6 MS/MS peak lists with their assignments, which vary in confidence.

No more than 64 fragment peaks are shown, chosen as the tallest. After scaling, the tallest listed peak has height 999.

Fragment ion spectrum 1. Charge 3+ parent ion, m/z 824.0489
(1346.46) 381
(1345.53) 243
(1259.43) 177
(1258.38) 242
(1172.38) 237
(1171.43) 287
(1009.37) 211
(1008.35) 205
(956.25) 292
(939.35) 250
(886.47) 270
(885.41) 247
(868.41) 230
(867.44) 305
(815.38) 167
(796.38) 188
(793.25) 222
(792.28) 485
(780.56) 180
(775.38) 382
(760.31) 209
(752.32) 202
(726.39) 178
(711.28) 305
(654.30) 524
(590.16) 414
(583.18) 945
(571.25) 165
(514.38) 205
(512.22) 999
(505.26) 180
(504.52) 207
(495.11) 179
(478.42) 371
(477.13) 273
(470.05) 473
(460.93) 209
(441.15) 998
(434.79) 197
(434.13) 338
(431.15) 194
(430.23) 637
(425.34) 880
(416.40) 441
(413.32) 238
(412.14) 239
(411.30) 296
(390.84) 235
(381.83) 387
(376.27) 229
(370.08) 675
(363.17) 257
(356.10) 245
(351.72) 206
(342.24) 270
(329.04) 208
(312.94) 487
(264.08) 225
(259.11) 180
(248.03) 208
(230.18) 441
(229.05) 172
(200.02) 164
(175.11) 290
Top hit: (tmt)-LSPPSSSAASSYS(ph)FSDLNSTR - 50%; alternatively (tmt)-LSPPSSSAASS(ph)YSFSDLNSTR - 15%; alternatively (tmt)-LSPPSSSAAS(ph)SYSFSDLNSTR - 15%; alternatively (tmt)-LSPPSS(ph)SAASSYSFSDLNSTR - 5%
Marked peaks for the first candidate: 175.11 = y1, 264.08 = b3^2, 363.17 = y3, 430.23 = b2, 431.15 = b2 M+1, 470.05 = y8^2, 477.13 = y4, 514.38 = b9^2, 590.16 = y5, 711.28 = b5, 792.28 = y7, 885.41 = b7, 939.35 = y8, 1008.35 = y9-H3PO4, 1009.37 = b9-H2O, 1171.43 = y10-H3PO4, 1172.38 = y10-H3PO4 M+1, 1345.53 = y12-H3PO4

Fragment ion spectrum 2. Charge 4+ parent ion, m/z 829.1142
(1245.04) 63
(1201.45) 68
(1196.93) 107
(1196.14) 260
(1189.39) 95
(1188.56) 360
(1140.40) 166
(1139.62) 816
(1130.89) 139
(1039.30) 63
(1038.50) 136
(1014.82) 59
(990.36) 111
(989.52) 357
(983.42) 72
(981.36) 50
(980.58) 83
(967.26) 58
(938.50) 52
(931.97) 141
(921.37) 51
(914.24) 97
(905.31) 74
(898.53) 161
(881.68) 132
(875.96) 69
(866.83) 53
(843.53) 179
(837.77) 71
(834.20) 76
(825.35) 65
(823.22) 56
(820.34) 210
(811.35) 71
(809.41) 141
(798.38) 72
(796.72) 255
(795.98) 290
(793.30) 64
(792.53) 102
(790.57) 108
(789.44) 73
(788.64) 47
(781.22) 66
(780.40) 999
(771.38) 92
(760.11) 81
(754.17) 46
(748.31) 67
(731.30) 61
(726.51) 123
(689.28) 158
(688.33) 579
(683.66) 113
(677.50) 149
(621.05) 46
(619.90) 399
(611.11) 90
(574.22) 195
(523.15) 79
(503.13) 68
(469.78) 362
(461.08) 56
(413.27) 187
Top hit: (tmt)-SHS(ph)ANDSEEFFREDDGGADLHNATNLR - 55%; alternatively (tmt)-S(ph)HSANDSEEFFREDDGGADLHNATNLR - 35%; alternatively (tmt)-SHSANDS(ph)EEFFREDDGGADLHNATNLR - 10%
Marked peaks for the first candidate: 413.27 = y7^2, 469.78 = y8^2, 503.13 = y4, 523.15 = b3-H3PO4, 574.22 = y5, 619.90 = y12^2, 677.50 = y13^2, 683.66 = y18^3, 688.33 = y6, 689.28 = y6 M+1, 790.57 = y15-H2O^2, 825.35 = y7, 898.53 = y24^3, 914.24 = b22^3 or b13-H2O^2, 921.37 = b6, 938.50 = y8, 989.52 = b15-H3PO4^2, 1038.50 = b15^2, 1130.89 = b18^2, 1139.62 = b19-H3PO4^2, 1188.56 = b19^2, 1196.14 = b20-H3PO4^2, 1245.04 = b20^2

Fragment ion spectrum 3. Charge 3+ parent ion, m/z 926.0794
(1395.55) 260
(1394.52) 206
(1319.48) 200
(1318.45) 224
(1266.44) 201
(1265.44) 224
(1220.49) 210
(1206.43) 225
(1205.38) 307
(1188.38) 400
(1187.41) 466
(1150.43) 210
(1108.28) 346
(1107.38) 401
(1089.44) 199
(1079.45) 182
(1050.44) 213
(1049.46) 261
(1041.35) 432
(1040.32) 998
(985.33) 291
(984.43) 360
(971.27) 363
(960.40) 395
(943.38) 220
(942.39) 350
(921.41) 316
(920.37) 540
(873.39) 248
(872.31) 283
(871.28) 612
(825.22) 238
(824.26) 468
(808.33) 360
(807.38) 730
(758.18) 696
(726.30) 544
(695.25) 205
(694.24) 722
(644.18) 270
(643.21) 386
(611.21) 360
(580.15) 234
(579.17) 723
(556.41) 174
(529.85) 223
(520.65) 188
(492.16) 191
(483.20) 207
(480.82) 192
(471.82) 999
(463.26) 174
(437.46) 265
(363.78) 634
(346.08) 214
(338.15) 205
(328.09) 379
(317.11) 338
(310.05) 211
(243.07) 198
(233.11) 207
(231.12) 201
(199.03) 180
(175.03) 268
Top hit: (tmt)-SPS(ph)QDFSFIEDTEILDSAM(ox)YR - 80%; alternatively (tmt)-S(ph)PSQDFSFIEDTEILDSAM(ox)YR - 20%
Marked peaks for the first candidate: 175.03 = y1, 243.07 = y3^2, 317.11 = b1, 338.15 = y2, 483.20 = b3-H3PO4, 529.85 = b7^2, 611.21 = b4-H3PO4, 643.21 = y5, 726.30 = b5-H3PO4, 758.18 = y6, 824.26 = b5, 825.22 = b5 M+1, 871.28 = y7, 872.31 = y7 M+1, 920.37 = prec-H2O^3, 960.40 = b7-H3PO4, 971.27 = b6, 984.43 = y8, 1040.32 = b7-H2O, 1041.35 = b7-H2O M+1, 1089.44 = y18-H2O^2, 1107.38 = b8-H3PO4, 1108.28 = b8-H3PO4 M+1, 1187.41 = b8-H2O, 1188.38 = b8-H2O M+1, 1205.38 = b8, 1206.43 = b8 M+1, 1220.49 = b9-H3PO4 or b19^2, 1318.45 = b9, 1319.48 = b9 M+1

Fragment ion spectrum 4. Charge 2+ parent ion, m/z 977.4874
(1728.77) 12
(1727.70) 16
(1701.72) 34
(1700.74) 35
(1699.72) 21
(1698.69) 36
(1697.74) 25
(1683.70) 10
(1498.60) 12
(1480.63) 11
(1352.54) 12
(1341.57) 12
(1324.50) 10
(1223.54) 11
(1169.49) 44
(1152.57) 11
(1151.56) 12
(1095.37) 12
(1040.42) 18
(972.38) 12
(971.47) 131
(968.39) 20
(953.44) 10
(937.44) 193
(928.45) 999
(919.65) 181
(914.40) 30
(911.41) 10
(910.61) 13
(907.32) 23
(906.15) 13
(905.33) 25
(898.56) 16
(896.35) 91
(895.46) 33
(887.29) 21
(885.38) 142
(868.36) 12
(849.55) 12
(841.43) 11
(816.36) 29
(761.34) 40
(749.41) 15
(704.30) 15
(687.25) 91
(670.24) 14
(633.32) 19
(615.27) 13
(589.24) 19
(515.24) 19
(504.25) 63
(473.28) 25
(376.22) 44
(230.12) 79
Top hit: (tmt)-ERGDES(ph)PLGAEGAK(tmt) - 99%
Molecular formula: C73[13C]8H135N20[15N]2O31P | Theoretical neutral mass: 1952.9610 Da | Precursor mass error: -0.4 ppm
Marked peaks: 376.22 = y1, 504.25 = y3, 515.24 = b2, 633.32 = y4, 670.24 = b4-NH3, 687.25 = b4, 704.30 = y5, 761.34 = y6, 816.36 = b5, 885.38 = b6-H3PO4, 928.45 = prec-H3PO4^2, 971.47 = y8, 972.38 = y8 M+1, 1040.42 = y9-H3PO4, 1152.57 = b9-H3PO4, 1169.49 = y10-H3PO4, 1223.54 = b10-H3PO4, 1341.57 = y12-H3PO4, 1352.54 = b11-H3PO4, 1480.63 = b13-H3PO4

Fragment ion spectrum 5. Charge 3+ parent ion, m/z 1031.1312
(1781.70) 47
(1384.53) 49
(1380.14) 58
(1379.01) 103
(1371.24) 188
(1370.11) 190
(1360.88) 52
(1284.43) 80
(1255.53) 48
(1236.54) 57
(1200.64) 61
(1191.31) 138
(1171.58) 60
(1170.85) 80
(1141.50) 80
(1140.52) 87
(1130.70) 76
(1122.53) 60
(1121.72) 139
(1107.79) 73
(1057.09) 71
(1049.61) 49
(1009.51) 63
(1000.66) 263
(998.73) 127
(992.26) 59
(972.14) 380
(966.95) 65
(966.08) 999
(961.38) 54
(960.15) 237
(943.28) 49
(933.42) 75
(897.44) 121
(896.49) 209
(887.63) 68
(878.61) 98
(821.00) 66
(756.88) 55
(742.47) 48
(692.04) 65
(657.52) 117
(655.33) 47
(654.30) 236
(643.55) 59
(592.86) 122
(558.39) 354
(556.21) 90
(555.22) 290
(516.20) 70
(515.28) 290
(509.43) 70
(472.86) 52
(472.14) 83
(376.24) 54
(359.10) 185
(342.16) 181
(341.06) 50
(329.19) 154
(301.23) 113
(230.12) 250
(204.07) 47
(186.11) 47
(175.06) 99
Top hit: (tmt)-VADAK(tmt)GDS(ph)ES(ph)EEDEDLEVPVPSR - 99%
Molecular formula: C117[13C]8H203N29[15N]2O55P2 | Theoretical neutral mass: 3090.3725 Da | Precursor mass error: -0.2 ppm
Marked peaks: 175.06 = y1, 230.12 = y4^2, 301.23 = a1, 329.19 = b1, 341.06 = y3-H2O, 342.16 = y3-NH3, 359.10 = y3, 472.14 = b5^2, 515.28 = b3, 516.20 = b3 M+1, 555.22 = y5, 556.21 = y5 M+1, 558.39 = b7^2, 592.86 = b8-H3PO4^2, 654.30 = y6, 655.33 = y6 M+1, 657.52 = b9-H3PO4^2, 896.49 = y8, 897.44 = y8 M+1, 998.73 = prec-H3PO4^3, 1000.66 = b6, 1049.61 = b15-H3PO4^2, 1140.52 = y10, 1255.53 = y11, 1384.53 = y12

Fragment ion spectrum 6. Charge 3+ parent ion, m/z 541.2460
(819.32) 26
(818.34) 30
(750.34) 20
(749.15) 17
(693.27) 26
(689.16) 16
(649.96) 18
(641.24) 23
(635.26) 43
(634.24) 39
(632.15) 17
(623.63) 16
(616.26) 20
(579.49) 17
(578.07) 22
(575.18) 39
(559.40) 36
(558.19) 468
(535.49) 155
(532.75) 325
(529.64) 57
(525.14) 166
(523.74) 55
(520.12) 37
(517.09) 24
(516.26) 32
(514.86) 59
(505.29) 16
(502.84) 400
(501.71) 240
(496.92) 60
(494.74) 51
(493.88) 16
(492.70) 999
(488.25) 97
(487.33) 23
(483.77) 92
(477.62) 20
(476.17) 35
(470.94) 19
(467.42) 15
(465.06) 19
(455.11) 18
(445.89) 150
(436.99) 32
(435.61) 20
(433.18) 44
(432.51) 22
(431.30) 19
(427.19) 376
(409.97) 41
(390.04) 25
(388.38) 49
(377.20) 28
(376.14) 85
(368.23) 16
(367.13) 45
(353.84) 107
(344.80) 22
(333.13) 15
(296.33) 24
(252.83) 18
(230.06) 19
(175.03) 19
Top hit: (tmt)-HHSDS(ph)DEEK(tmt) - 95%; alternatively (tmt)-HHS(ph)DSDEEK(tmt) - 5%
Molecular formula: C58[13C]8H103N16[15N]2O27P | Theoretical neutral mass: 1620.7187 Da | Precursor mass error: -1.5 ppm
Marked peaks for the first candidate: 353.84 = b4^2, 367.13 = b1, 368.23 = b1 M+1, 376.14 = y1, 377.20 = y1 M+1, 388.38 = b5-H3PO4^2, 445.89 = b6-H3PO4^2, 476.17 = a2, 488.25 = y2-NH3, 494.74 = b6^2, 516.26 = y6^2, 535.49 = prec-H2O^3, 634.24 = y3, 818.34 = y5-H3PO4

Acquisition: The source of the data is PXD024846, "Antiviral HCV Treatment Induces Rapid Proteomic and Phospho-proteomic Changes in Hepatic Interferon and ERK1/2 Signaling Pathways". The sample was obtained from Homo sapiens. The spectra were recorded on Orbitrap Fusion. Low-resolution MS/MS; allow 0.5 m/z on fragment masses.